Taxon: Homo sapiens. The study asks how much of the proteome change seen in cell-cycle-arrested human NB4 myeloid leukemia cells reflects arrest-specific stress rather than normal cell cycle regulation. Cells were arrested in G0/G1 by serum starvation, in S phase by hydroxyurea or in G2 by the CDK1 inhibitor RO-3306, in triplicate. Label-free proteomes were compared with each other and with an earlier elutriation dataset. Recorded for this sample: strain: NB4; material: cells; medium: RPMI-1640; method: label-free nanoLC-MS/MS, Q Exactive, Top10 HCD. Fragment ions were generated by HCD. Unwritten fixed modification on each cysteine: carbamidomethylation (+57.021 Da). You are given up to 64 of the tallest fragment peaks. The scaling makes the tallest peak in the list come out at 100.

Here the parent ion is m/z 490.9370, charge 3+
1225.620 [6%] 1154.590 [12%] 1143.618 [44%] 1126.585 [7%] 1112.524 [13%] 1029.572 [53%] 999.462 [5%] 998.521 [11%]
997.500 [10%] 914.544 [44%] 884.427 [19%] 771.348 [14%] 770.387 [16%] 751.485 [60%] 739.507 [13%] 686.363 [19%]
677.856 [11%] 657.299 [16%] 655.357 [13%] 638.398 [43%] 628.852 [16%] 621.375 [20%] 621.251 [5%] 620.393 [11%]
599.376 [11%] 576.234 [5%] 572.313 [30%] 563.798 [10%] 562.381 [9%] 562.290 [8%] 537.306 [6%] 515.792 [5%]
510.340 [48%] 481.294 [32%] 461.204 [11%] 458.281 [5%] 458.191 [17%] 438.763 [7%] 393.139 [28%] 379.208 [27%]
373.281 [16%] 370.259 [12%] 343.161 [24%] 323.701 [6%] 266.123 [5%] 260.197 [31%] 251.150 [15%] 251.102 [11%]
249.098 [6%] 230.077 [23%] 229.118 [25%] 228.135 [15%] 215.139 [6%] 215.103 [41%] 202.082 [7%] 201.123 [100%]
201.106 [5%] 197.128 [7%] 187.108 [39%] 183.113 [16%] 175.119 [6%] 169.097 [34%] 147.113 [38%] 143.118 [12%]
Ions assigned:
mz,ion
147.113,y1
187.108,a2
201.123,internal DL-CO
202.082,internal ND-CO
215.103,b2
228.135,internal LN
229.118,internal DL
230.077,internal ND
251.150,internal HI
260.197,y2
266.123,internal QH
343.161,internal DLN
373.281,y3
379.208,internal LQH
393.139,internal NDY
458.191,internal DLND
510.340,y4
563.798,y9-NH3^2
572.313,y9^2
621.375,y5-NH3
628.852,y10^2
638.398,y5
677.856,y11-NH3^2
686.363,y11^2
751.485,y6
914.544,y7
1029.572,y8
1126.585,y9-NH3
1143.618,y9
What it could be: {"VDLNDYLQHILK": "secure, 99%"}
Modified residues: none; Chemical formula: C67H107N17O20; Theoretical neutral mass: 1469.7878 Da; Precursor error: +0.9 ppm; Cleavages seen: 11 of 11; Measured neutral mass: 1469.789 Da; Residues the ladder does not order: none